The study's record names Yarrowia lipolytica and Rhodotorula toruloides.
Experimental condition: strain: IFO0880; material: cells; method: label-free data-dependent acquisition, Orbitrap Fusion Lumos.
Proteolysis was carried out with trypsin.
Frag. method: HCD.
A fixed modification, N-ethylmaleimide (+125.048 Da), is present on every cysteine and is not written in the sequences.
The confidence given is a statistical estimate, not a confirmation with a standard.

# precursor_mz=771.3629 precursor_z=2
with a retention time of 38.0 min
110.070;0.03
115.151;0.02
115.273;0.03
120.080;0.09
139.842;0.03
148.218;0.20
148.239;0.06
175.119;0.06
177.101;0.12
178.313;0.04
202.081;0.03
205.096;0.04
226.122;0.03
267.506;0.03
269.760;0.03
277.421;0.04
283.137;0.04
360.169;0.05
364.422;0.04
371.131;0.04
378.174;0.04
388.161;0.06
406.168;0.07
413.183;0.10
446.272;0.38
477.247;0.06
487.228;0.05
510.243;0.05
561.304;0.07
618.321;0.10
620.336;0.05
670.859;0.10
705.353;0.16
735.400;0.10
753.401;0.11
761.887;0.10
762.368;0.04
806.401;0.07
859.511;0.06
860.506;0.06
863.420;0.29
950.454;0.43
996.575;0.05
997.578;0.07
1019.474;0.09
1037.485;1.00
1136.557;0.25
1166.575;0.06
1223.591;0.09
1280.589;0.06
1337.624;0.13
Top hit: GFGGSVSSGTSGN[Deamidated]GLTR [99%]
Cleavages seen: 12 of 16
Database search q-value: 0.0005
Order not fixed by the main ion series: G1-F2, G14-T16
Peak assignments: imm F 120.080 | y1 175.119 | a2 177.101 | int(GGS) 202.081 | b2 205.096 | a5 378.174 | b5-18 388.161 | b5 406.168 | y4 446.272 | b6-18 487.228 | y11-18^2 510.243 | y5 561.304 | y6 618.321 | y7 705.353 | p-18^2 762.368 | y8 806.401 | y9 863.420 | y10 950.454 | y11-18 1019.474 | y11 1037.485 | y12 1136.557 | y13 1223.591 | y15 1337.624